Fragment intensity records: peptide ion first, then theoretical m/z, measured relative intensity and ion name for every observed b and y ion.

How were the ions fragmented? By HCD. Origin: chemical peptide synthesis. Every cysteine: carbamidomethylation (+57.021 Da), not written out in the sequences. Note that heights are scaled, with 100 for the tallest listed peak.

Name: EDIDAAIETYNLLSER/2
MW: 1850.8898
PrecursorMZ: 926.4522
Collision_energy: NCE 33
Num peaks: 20
175.1190 18 y(1)
245.0768 33 b(2)
304.1616 4 y(2)
358.1609 5 b(3)
391.1936 26 y(3)
473.1878 8 b(4)
504.2776 12 y(4)
544.2249 8 b(5)
615.2620 18 b(6)
617.3617 9 y(5)
690.3619 3 y(12)++
728.3461 3 b(7)
731.4046 13 y(6)
894.4680 21 y(7)
995.5156 45 y(8)
1124.5582 100 y(9)
1237.6423 77 y(10)
1308.6794 50 y(11)
1379.7166 16 y(12)
1494.7434 19 y(13)

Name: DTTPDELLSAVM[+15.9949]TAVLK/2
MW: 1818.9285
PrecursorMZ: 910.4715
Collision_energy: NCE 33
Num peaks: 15
147.1128 40 y(1)
217.0819 8 b(2)
260.1969 26 y(2)
359.2653 18 y(3)
430.3024 8 y(4)
531.3501 19 y(5)
678.3855 34 y(6)
751.9103 22 y(14)++
777.4539 30 y(7)
848.4910 33 y(8)
935.5230 100 y(9)
1048.6071 69 y(10)
1161.6912 29 y(11)
1290.7338 12 y(12)
1502.8135 31 y(14)

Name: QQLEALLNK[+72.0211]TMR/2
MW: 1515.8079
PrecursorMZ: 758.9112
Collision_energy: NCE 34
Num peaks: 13
175.1190 57 y(1)
257.1244 34 b(2)
306.1594 6 y(2)
370.2085 7 b(3)
407.2071 14 y(3)
570.2882 5 b(5)
607.3232 18 y(4)
721.3661 75 y(5)
834.4502 96 y(6)
947.5342 83 y(7)
1018.5714 100 y(8)
1147.6140 84 y(9)
1260.6980 85 y(10)

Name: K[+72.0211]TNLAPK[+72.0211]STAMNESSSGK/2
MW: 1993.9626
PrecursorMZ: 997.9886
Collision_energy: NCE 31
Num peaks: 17
147.1128 15 y(1)
204.1343 20 y(2)
302.1711 44 b(2)
416.2140 40 b(3)
465.2303 5 y(5)
529.2980 100 b(4)
600.3351 66 b(5)
698.3246 37 y(13)++
708.3159 3 y(7)
839.3564 5 y(8)
896.4251 7 b(16)++
1011.4412 11 y(10)
1098.4731 26 y(11)
1395.6421 86 y(13)
1466.6792 24 y(14)
1579.7632 10 y(15)
1704.8109 5 b(15)

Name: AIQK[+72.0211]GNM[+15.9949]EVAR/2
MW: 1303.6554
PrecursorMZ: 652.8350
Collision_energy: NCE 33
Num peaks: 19
175.1190 19 y(1)
185.1284 26 b(2)
246.1561 24 y(2)
311.1549 1 y(5)++
313.1870 20 b(3)
345.2245 13 y(3)
396.6871 1 y(7)++
474.2671 13 y(4)
496.7451 8 y(8)++
513.3031 7 b(4)
560.7744 9 y(9)++
570.3246 1 b(5)
617.3165 1 y(10)++
621.3025 9 y(5)
684.3675 1 b(6)
735.3454 12 y(6)
792.3669 100 y(7)
992.4830 57 y(8)
1120.5415 33 y(9)

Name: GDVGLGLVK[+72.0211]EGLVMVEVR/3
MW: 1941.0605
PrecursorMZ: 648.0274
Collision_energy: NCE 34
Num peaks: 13
173.0557 11 b(2)
175.1190 65 y(1)
272.1241 15 b(3)
274.1874 39 y(2)
329.1456 15 b(4)
403.2299 23 y(3)
502.2984 56 y(4)
633.3389 100 y(5)
732.4073 84 y(6)
845.4913 12 y(7)
902.5128 55 y(8)
1031.5554 39 y(9)
1231.6715 24 y(10)

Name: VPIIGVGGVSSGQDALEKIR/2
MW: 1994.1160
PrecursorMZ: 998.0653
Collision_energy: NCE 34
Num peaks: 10
175.1190 8 y(1)
197.1284 1 b(2)
288.2030 1 y(2)
310.2125 1 b(3)
480.3181 15 b(5)
636.4079 3 b(7)
693.4294 1 b(8)
911.0095 1 b(19)++
1302.7012 23 y(12)
1359.7227 100 y(13)

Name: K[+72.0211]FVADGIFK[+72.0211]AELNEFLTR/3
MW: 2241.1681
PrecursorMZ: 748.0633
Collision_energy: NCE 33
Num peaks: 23
175.1190 95 y(1)
276.1666 19 y(2)
348.1918 34 b(2)
389.2507 14 y(3)
447.2602 25 b(3)
518.2973 12 b(4)
536.3191 31 y(4)
575.8108 6 b(9)++
633.3243 14 b(5)
665.3617 23 y(5)
690.3457 10 b(6)
720.3801 2 y(11)++
732.3926 97 b(12)++
779.4046 64 y(6)
803.4298 28 b(7)
892.4887 52 y(7)
950.4982 21 b(8)
1021.5313 66 y(8)
1021.5333 66 y(17)++
1092.5684 100 y(9)
1150.6143 3 b(9)
1292.6844 20 y(10)
1439.7529 8 y(11)

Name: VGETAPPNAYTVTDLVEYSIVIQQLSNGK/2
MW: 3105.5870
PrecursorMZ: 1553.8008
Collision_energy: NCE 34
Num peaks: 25
147.1128 5 y(1)
157.0972 13 b(2)
204.1343 33 y(2)
286.1397 10 b(3)
318.1772 40 y(3)
387.1874 6 b(4)
405.2092 100 y(4)
458.2245 16 b(5)
518.2933 81 y(5)
555.2773 7 b(6)
646.3519 54 y(6)
774.4105 75 y(7)
837.4101 16 b(9)
887.4945 96 y(8)
986.5629 58 y(9)
1000.4734 10 b(10)
1099.6470 21 y(10)
1186.6790 35 y(11)
1301.6372 26 b(13)
1325.1921 27 y(24)++
1349.7423 24 y(12)
1478.7849 29 y(13)
1577.8534 14 y(14)
1690.9374 13 y(15)
1907.0121 9 y(17)

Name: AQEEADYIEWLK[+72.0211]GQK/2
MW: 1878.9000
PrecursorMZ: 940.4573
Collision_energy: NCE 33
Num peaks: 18
147.1128 31 y(1)
200.1030 100 b(2)
275.1714 12 y(2)
329.1456 36 b(3)
332.1928 56 y(3)
458.1881 15 b(4)
532.3090 96 y(4)
644.2522 12 b(6)
645.3930 48 y(5)
807.3156 6 b(7)
831.4723 60 y(6)
960.5149 79 y(7)
1073.5990 52 y(8)
1236.6624 38 y(9)
1351.6892 37 y(10)
1422.7263 29 y(11)
1551.7689 18 y(12)
1680.8115 14 y(13)

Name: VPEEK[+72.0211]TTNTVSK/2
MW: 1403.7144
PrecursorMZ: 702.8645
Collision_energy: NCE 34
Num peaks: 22
147.1128 30 y(1)
197.1284 20 b(2)
234.1448 63 y(2)
326.1711 10 b(3)
333.2133 13 y(3)
434.2609 15 y(4)
455.2137 7 b(4)
475.7613 3 y(8)++
536.7615 7 b(9)++
548.3038 13 y(5)
586.2957 4 b(10)++
649.3515 24 y(6)
653.3303 100 y(11)++
655.3297 7 b(5)
750.3992 49 y(7)
756.3774 5 b(6)
950.5153 31 y(8)
971.4680 4 b(8)
1072.5157 6 b(9)
1079.5579 49 y(9)
1208.6005 39 y(10)
1305.6532 11 y(11)

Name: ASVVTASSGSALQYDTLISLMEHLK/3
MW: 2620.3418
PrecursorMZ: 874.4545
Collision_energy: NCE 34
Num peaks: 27
147.1128 20 y(1)
159.0764 21 b(2)
258.1448 80 b(3)
260.1969 14 y(2)
357.2133 23 b(4)
397.2558 33 y(3)
458.2609 9 b(5)
526.2984 21 y(4)
616.3301 7 b(7)
650.3525 3 y(11)++
657.3389 32 y(5)
760.3835 4 b(9)
770.4229 20 y(6)
795.9135 3 y(13)++
852.4554 4 y(14)++
857.4550 100 y(7)
960.0008 6 y(17)++
970.5390 51 y(8)
1003.5168 4 y(18)++
1083.6230 25 y(9)
1133.0752 5 y(21)++
1184.6708 34 y(10)
1299.6978 53 y(11)
1462.7610 92 y(12)
1590.8196 37 y(13)
1703.9037 21 y(14)
1774.9408 8 y(15)

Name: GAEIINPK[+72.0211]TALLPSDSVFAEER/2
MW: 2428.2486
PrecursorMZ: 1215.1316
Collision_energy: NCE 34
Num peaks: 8
129.0659 40 b(2)
175.1190 100 y(1)
258.1085 83 b(3)
371.1925 40 b(4)
739.4167 47 b(14)++
837.4101 40 y(7)
1136.5219 49 y(10)
1249.6060 26 y(11)

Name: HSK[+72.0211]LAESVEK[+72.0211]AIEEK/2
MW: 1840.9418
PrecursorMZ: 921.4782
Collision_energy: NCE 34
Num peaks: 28
147.1128 41 y(1)
225.0982 100 b(2)
276.1554 52 y(2)
405.1980 42 y(3)
413.2087 9 b(7)++
425.2143 61 b(3)
518.2820 45 y(4)
538.2984 56 b(4)
589.3192 46 y(5)
609.3355 44 b(5)
627.3223 12 b(10)++
738.3781 53 b(6)
789.4352 34 y(6)
825.4101 23 b(7)
918.4778 25 y(7)
924.4785 24 b(8)
1017.5463 15 y(8)
1053.5211 61 b(9)
1104.5782 36 y(9)
1233.6208 35 y(10)
1253.6372 41 b(10)
1304.6580 69 y(11)
1324.6743 71 b(11)
1417.7421 44 y(12)
1437.7584 26 b(12)
1566.8010 12 b(13)
1617.8582 29 y(13)
1704.8901 28 y(14)